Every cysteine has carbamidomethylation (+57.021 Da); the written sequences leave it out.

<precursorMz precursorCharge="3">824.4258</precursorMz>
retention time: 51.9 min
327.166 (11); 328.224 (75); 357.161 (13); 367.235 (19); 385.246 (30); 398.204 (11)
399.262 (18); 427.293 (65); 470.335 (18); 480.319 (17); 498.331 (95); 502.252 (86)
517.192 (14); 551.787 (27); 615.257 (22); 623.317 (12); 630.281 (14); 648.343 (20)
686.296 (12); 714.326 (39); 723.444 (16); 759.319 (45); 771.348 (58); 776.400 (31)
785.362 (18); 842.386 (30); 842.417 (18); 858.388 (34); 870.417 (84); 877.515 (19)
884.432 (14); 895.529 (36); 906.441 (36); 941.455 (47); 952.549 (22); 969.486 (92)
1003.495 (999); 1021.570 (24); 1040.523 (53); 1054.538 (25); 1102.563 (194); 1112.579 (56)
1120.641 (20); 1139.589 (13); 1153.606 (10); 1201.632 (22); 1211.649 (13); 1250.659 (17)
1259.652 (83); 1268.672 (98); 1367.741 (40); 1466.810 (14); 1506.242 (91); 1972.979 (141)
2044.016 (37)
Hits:
  TLIVAPQTAGCVGVVPMQCLQ[+0.9840]VK with an M+1 precursor | 0.85
Theoretical neutral mass: 2469.2794 Da
Explained intensity: 33%
Backbone bonds with an ion: 13 of 22
Source protein: DUF4377 domain-containing protein (D1632_09285, A0A3M7LDV6)
Protein positions: 41-63
Species: Chryseobacterium nematophagum
Interpreted peaks: int(PQT) 327.166, b3 328.224, int(PMQ) 357.161, int(APQT) 398.204, b4 427.293, a5 470.335, b5-H2O 480.319, b5 498.331, int(PMQC) 517.192, int(PQTAGC) 615.257, int(PMQCL) 630.281, y5 648.343, b7 723.444, int(PMQCLQ[+0.9840]) 759.319, y6 776.400, b9-H2O 877.515, b9 895.529, b10 952.549, b11 1112.579, b12 1211.649, b13-H2O 1250.659, y11 1259.652, b13 1268.672, b14 1367.741, b15 1466.810, y18 1972.979, y19 2044.016

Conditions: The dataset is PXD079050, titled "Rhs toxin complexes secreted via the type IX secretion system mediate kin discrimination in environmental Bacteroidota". Taxonomy: Chryseobacterium nematophagum. Sample conditions: material: culture supernatant (secreted proteins); genotype: wild type; time: overnight culture; extract: TCA precipitation. Proteins were subjected to digestion with trypsin. The instrument used was timsTOF HT.